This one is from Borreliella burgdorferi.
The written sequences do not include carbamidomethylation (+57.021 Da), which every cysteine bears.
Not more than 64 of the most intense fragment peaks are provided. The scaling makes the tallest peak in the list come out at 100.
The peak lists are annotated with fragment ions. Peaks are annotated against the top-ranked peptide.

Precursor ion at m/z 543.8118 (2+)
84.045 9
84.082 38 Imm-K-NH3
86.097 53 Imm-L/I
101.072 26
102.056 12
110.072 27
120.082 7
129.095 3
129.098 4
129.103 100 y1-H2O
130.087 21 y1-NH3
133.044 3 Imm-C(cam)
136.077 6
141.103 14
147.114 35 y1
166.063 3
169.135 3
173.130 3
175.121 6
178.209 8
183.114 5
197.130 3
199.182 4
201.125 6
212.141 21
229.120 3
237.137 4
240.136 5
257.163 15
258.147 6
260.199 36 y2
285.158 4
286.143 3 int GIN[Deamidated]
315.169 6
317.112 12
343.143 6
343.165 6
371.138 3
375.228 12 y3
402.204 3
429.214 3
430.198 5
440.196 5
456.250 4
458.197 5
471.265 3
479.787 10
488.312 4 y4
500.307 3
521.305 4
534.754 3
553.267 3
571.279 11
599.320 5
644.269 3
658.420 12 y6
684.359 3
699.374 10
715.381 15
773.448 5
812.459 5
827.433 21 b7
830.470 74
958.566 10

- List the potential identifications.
  [Acetyl]-LICLGIN[Deamidated]IK (90%)

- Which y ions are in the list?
  y1, y2, y3, y4 and y6.